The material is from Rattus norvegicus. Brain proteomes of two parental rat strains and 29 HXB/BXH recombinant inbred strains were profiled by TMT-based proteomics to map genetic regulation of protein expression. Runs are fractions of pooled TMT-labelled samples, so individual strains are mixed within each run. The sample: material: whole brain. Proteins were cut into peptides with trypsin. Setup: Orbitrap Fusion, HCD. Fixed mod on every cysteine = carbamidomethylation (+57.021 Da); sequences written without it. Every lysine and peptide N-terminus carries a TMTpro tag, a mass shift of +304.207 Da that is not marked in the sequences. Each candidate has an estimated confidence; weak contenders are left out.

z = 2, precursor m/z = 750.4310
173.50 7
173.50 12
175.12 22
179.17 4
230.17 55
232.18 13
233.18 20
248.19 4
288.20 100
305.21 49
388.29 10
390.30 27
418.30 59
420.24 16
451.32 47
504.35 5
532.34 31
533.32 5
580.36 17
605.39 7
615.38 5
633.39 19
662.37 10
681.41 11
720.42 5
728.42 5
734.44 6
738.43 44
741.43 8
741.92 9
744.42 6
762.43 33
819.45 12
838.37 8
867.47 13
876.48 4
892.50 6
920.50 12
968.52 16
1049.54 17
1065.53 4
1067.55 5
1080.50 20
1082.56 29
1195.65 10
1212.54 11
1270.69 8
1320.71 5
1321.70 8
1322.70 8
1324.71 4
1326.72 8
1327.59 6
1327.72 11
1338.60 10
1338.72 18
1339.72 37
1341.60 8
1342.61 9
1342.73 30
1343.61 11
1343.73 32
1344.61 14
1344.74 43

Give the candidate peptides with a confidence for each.
LNTEGTEK (0.99)

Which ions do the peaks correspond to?
y1 +K	451.32
y2 +E	580.36
y3 +T	681.41
y4 +G	738.43
y5 +E	867.47
y6 +T	968.52
y7 +N	1082.56
b1 +L	418.30
b2 +N	532.34
b3 +T	633.39
b4 +E	762.43
b5 +G	819.45
b6 +T	920.50
b7 +E	1049.54
y4-H2O	720.42
y7-NH3	1065.53
b3-H2O	615.38
b4-H2O	744.42
a1	390.30
a2	504.35
a3	605.39
a4	734.44
a6	892.50
prec-H2O++	741.43
prec-NH3++	741.92
tag ion	305.21
Likely co-fragmented peptide: DLETSCSDIR/2 at m/z 750.37, with y1 175.12, y2 288.20, b2 533.32, b3 662.37, y7 838.37, y9 1080.50, b8 1212.54